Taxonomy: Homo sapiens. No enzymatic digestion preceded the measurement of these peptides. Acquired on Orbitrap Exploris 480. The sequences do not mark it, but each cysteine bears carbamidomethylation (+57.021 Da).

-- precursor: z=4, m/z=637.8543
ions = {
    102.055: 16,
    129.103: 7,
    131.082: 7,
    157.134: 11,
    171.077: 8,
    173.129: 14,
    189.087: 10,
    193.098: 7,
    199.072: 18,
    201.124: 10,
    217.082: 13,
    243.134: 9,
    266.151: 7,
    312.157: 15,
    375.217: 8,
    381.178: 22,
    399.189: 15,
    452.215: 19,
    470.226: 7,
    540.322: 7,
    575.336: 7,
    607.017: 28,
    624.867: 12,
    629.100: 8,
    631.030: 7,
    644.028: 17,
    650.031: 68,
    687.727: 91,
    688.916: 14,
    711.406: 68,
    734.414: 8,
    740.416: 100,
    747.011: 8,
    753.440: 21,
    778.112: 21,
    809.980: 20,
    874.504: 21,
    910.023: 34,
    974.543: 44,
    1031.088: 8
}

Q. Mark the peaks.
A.
| m/z | ion |
|---|---|
| 102.055 | a1 |
| 173.129 | SL-CO internal |
| 189.087 | a2 |
| 199.072 | b2-H2O |
| 201.124 | SL internal |
| 217.082 | b2 |
| 243.134 | IE internal |
| 312.157 | b3-H2O |
| 399.189 | b4-H2O |
| 470.226 | b5-H2O |
| 540.322 | y14+++ |
| 575.336 | y10++ |
| 607.017 | y16+++ |
| 624.867 | y11++ |
| 650.031 | y17+++ |
| 687.727 | y18+++ |
| 688.916 | y12++ |
| 711.406 | y19+++ |
| 740.416 | y20+++ |
| 753.440 | y13++ |
| 778.112 | y21+++ |
| 809.980 | y14++ |
| 874.504 | y15++ |
| 910.023 | y16++ |
| 974.543 | y17++ |
| 1031.088 | y18++ |

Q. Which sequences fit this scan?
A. ESLSAIEAELEKVAHQLQALRRG
Probability correct: 99%